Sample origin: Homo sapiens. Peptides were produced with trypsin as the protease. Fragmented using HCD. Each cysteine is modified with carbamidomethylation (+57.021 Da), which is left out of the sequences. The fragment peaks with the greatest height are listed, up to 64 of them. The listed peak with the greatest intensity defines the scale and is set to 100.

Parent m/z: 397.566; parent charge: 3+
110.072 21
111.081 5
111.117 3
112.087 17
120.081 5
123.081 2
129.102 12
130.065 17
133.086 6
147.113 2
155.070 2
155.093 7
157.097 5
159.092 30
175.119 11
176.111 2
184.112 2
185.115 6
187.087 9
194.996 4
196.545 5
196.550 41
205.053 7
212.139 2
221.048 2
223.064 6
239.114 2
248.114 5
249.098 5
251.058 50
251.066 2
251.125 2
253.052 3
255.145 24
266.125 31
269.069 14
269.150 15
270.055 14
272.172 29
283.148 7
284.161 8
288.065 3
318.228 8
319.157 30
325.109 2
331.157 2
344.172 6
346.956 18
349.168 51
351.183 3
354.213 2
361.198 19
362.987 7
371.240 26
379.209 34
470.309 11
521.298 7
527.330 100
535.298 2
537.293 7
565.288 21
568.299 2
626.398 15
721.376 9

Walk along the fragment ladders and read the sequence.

The precursor at m/z 397.566, charge 3+, has a neutral mass of 1189.676 Da.

Starting from water plus a proton (19.018), the y series reads from the C-terminus:
y1 175.119: +156.101 = R
y2 272.172: +97.053 = P
y3 371.240: +99.068 = V
y4 470.309: +99.069 = V
y5 527.330: +57.021 = G
y6 626.398: +99.068 = V
End of the y ladder to MH+: 564.29 = an unread stretch

b ladder from the N-terminus, baseline proton = 1.007:
b2 266.125: +265.118 = tentatively H + Q, order unknown
b3 379.209: +113.084 = L/I
b4 565.288: +186.079 = W
b? 721.376: +156.088 = tentatively R, or G + V, order unknown

From these steps alone: <gap 265.118>LWVGVVPR. L stands for leucine or isoleucine, which have the same mass.

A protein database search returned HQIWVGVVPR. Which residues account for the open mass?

Gap 265.118 -> HQ (265.117)
Peptide mass: 1189.672 Da (calculated).

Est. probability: 0.99
Ion assignments:
175.119,y1
272.172,y2
371.240,y3
470.309,y4
527.330,y5
626.398,y6
266.125,b2
379.209,b3
565.288,b4
283.148,b4^2
721.376,b6
255.145,y2-NH3
354.213,y3-NH3
248.114,b2-H2O
249.098,b2-NH3
537.293,a4
129.102,int(VG-CO)
157.097,int(VG)
110.072,imm(H)
112.087,imm(R-NH3)
159.092,imm(W)